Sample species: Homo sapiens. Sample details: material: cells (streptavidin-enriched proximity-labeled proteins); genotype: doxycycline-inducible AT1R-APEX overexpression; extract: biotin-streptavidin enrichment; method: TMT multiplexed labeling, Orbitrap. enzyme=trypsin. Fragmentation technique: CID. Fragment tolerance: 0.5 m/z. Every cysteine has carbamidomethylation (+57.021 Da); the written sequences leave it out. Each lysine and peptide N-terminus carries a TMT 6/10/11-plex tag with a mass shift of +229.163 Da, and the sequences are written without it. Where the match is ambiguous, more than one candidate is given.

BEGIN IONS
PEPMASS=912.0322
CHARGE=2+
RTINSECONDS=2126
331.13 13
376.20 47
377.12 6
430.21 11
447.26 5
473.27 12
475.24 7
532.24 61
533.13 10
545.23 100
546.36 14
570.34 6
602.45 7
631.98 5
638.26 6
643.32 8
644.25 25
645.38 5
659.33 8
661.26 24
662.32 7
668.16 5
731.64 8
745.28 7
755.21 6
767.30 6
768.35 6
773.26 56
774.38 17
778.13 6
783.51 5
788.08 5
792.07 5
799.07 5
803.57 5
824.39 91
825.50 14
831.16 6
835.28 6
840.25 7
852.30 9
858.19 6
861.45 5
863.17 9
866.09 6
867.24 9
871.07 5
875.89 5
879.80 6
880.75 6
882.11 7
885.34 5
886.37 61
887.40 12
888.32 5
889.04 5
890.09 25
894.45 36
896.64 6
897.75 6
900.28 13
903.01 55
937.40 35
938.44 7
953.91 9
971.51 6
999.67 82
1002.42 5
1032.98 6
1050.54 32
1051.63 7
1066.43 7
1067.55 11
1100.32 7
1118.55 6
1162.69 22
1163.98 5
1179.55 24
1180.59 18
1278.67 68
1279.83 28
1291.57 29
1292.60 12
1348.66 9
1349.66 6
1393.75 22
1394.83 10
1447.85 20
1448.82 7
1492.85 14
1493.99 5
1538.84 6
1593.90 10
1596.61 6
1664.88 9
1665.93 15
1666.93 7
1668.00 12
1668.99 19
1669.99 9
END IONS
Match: TVDVELIYEGVK
How sure: very strong, 99%
PTMs: only the fixed ones | Formula: C78[13C]8H141N15[15N]2O25 | Theoretical neutral mass: 1822.0494 Da | Precursor error: +0.3 ppm | Matched intensity: 71% | Bond coverage: 11 of 11 | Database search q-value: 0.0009 | Precursor neutral mass: 1822.050 Da | Termini: one end was not made by the enzyme | Residues the ladder does not order: none
Matched peaks: 545.23: b3; 824.39: y5; 999.67: b7; 1278.67: y9; 532.24: y3; 886.37: b6; 773.26: b5; 903.01: p-18^2+; 376.20: y1; 937.40: y6; 1050.54: y7; 1291.57: b9; 1279.83: y9 M+1; 644.25: b4; 1179.55: y8; 661.26: y4; 1162.69: b8; 1393.75: y10; 1447.85: b11; 1180.59: y8 M+1; 774.38: b5 M+1; 825.50: y5 M+1; 1492.85: y11; 546.36: b3 M+1; 331.13: b1; 1292.60: b9 M+1; 887.40: b6 M+1; 430.21: b2; 533.13: y3 M+1; 1394.83: y10 M+1; 1348.66: b10; 643.32: y4-18; 475.24: y2; 938.44: y6 M+1; 1448.82: b11 M+1; 1051.63: y7 M+1; 745.28: a5; 662.32: y4 M+1; 971.51: a7; 1349.66: b10 M+1; 377.12: y1 M+1; 1493.99: y11 M+1; 645.38: b4 M+1